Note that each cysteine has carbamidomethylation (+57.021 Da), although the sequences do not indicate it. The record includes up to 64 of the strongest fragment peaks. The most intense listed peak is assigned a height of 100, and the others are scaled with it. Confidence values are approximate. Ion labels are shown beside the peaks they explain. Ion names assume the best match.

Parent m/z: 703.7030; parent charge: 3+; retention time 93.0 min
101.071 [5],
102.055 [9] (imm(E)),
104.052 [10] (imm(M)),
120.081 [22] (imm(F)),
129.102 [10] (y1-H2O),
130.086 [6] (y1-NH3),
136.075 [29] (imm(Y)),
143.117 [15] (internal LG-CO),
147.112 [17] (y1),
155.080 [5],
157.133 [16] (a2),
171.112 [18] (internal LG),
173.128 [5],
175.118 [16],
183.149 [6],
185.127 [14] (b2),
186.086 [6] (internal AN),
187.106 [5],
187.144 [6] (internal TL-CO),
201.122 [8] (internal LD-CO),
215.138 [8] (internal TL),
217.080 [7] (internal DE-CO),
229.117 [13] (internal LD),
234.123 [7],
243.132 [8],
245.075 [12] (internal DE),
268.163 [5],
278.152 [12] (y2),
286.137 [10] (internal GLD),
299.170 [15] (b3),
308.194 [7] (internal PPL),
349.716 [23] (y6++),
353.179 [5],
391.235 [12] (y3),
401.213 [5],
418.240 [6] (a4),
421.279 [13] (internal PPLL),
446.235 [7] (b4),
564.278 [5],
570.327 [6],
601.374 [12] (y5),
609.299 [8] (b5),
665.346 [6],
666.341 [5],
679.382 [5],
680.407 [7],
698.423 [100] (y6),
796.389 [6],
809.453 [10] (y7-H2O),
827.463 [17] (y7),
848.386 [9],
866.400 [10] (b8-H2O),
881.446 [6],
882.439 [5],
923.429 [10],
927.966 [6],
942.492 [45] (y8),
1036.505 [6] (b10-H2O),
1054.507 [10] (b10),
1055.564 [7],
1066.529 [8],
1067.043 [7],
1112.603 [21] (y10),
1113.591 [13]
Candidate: LANFYSSTLGLDEPPLLMK
P(correct): 0.99
Alternative assignments: none
Chemical formula: C97H153N21O29S
Theoretical neutral mass: 2108.0864 Da
Mass error: +0.4 ppm
Explained intensity: 75%
Measured neutral mass: 2108.087 Da
Order taken from the database: L1-A2, S6-L9, P15-L16

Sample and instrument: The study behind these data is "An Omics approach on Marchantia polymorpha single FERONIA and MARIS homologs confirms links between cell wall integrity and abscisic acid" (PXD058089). Source organism: Marchantia polymorpha. Conditions of this sample: run type: fraction series; material: thallus with rhizoids; pooled conditions: Tak-1, Tak-2, Mpfer-1, Mpmri-1; extract: strong cation exchange fractionation; fraction: SCX fraction 8. Digest: trypsin. Acquisition: HCD on Q Exactive Plus.